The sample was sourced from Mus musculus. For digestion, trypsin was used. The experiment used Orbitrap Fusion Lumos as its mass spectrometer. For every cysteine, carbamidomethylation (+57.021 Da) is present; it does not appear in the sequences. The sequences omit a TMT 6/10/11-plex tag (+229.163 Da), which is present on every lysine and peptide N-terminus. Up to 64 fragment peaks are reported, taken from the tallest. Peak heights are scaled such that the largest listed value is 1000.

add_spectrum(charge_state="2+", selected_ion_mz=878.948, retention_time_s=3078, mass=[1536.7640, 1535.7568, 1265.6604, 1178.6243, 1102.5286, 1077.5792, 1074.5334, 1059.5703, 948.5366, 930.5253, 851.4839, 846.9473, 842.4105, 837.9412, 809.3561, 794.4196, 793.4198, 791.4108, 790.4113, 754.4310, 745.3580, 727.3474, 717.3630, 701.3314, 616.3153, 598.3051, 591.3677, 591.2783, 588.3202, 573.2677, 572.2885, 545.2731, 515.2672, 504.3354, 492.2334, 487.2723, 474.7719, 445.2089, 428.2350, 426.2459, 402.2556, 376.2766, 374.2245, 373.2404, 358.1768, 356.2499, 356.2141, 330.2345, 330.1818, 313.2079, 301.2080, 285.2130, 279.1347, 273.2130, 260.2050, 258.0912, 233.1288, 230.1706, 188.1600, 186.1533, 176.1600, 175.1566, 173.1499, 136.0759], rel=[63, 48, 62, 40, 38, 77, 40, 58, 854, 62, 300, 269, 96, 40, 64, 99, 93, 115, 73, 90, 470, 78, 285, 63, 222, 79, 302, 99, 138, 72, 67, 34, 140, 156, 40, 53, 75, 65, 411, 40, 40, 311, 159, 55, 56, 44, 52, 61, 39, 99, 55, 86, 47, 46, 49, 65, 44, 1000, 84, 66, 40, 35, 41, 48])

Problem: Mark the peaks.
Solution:
mz,ion
136.0759,imm(Y)
230.1706,whole tag
358.1768,internal-PPY
376.2766,y1
426.2459,y5(2+)
428.2350,b2-CH4SO
445.2089,internal-PPYS
474.7719,y6(2+)
492.2334,b2
504.3354,y2
515.2672,b3-CH4SO
573.2677,internal-PPYSQ
591.3677,y3
616.3153,b4-CH4SO
745.3580,b5-CH4SO
754.4310,y4
809.3561,b5
842.4105,b6-CH4SO
846.9473,parent-CH4SO(2+)
851.4839,y5
930.5253,y6-H2O
948.5366,y6
1059.5703,y7-H2O
1077.5792,y7
1102.5286,b8-CH4SO
1178.6243,y8
1265.6604,y9

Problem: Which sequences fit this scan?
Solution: M[+15.9949]DSTEPPYSQK (almost certain)

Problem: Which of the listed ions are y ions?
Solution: y1, y2, y3, y4, y5, y6, y7, y8 and y9.